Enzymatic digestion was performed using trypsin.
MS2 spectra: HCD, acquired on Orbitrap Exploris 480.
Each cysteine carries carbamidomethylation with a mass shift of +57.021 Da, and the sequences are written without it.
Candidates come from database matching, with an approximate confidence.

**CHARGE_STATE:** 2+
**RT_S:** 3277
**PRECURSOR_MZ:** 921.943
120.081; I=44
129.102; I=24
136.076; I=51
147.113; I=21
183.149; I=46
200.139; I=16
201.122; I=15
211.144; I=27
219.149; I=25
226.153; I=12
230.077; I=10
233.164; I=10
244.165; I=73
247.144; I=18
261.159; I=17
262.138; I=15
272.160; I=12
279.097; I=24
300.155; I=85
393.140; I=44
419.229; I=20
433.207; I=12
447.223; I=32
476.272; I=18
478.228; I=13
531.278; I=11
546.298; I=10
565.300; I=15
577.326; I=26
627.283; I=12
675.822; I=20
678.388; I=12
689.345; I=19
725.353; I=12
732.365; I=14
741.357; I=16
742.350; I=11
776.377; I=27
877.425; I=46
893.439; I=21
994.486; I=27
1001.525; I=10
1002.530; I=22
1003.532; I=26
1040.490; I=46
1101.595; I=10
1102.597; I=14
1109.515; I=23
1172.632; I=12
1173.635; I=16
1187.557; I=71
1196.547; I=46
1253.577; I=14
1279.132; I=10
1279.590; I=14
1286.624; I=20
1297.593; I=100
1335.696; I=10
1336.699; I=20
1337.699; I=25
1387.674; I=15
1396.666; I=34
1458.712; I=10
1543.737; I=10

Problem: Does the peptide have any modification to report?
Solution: No, there is none to report.

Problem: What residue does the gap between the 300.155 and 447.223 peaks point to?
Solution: Observed difference: 147.068. Matching residue: phenylalanine (F). Residue mass: 147.068.

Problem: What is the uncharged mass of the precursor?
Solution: Result 1841.871 Da; calc: (m/z − 1.00728) × 2.

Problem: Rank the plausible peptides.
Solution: ADIFVTSDTGCVTTLDK
Est. probability: 0.99

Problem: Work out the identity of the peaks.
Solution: y12 1297.593 | b3 300.155 | y11 1196.547 | y16-H2O++ 877.425 | imm(F) 120.081 | y13 1396.666 | b4 447.223 | y9 994.486 | y5 577.326 | y1-H2O 129.102 | y10 1109.515 | y8 893.439 | y1 147.113 | a4 419.229 | y4 476.272 | y2 262.138 | y12-H2O 1279.590 | a3 272.160 | b5 546.298 | y14 1543.737